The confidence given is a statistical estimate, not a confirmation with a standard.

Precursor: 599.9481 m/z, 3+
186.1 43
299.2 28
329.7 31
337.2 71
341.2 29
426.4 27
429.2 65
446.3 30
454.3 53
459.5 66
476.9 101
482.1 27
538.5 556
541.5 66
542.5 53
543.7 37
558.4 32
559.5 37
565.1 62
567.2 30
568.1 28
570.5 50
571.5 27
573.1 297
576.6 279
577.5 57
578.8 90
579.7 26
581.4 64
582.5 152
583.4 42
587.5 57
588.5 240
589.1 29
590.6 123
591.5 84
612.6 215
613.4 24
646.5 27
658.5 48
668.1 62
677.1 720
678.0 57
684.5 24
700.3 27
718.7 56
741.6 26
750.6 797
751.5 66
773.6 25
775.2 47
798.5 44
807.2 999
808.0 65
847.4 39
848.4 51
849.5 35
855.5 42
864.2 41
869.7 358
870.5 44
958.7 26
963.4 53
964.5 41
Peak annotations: 476.9 = y8^2; 612.6 = y11^2; 677.1 = y12^2; 750.6 = y13^2; 807.2 = y14^2; 538.5 = y14^3; 186.1 = b2; 299.2 = b3; 446.3 = b4; 576.6 = y15^3 or y10^2
First choice: ANLM(+15.99)EAAEGEKFENTK
Reliability: 99%
Other possibilities: none in contention
Modifications: oxidation on M4
Matched intensity: 53%
Cleavages seen: 5 of 15
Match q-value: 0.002
Order not shown by the fragments: A1-N2, A6-E8, G9-K16

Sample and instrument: Sample conditions: run type: fraction series; organism: Methanosaeta and Candidatus Velamenicoccus archaeovorus (enrichment culture); material: cells; medium: methanogenic medium with limonene as carbon source; fraction: gel slice 10. Enzymatic digestion was performed using trypsin. MS/MS on LTQ Orbitrap Velos, fragmentation by CID. The fragment scans are low resolution (about ±0.5 m/z).